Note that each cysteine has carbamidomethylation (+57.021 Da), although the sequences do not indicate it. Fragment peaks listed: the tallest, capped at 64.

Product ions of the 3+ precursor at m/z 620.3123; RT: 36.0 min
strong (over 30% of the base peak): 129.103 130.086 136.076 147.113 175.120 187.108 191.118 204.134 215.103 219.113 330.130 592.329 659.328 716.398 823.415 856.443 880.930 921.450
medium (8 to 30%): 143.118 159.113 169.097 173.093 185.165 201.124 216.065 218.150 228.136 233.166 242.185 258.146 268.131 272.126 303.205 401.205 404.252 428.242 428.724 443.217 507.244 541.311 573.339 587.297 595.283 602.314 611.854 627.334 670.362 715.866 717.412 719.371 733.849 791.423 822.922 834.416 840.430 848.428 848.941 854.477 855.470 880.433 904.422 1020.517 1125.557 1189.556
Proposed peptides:
  VN(deam)DVLKGEVSM(ox)EHTVGK (high, 99%)
Mass error: +0.5 ppm | Cleavages seen: 12 of 16 | From protein: Voltage dependent anion channel (VDAC, D8LG27) | Residues: 144-160 | Species: Ectocarpus siliculosus | Measured neutral mass: 1857.915 Da | Stretches of unproven order: K6-E8, S10-E12
Peaks accounted for: 129.103 -> y1-H2O+ | 130.086 -> y1-NH3+ | 147.113 -> y1+ | 187.108 -> a2+ | 204.134 -> y2+ | 215.103 -> b2+ | 258.146 -> int TVG | 303.205 -> y3+ | 330.130 -> b3+ | 404.252 -> y4+ | 428.724 -> b8++ | 443.217 -> int N(deam)DVL | 541.311 -> y5+ | 659.328 -> y12++ | 715.866 -> y13++ | 822.922 -> y15++ | 848.428 -> y16-CH4SO++ | 856.443 -> b8+ | 880.433 -> y16++ | 880.930 -> y16++ 13C | 904.422 -> y8+ | 1125.557 -> y11-CH4SO+

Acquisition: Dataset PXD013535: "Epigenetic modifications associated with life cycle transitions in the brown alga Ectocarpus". Taxon: Ectocarpus siliculosus. Recorded for this sample: strain: Ec32; material: histones from isolated nuclei; extract: acid-extracted histones, SDS-PAGE gel band, protease digest. The enzyme used for digestion was trypsin. Note that the data were acquired on Q Exactive HF-X with HCD fragmentation.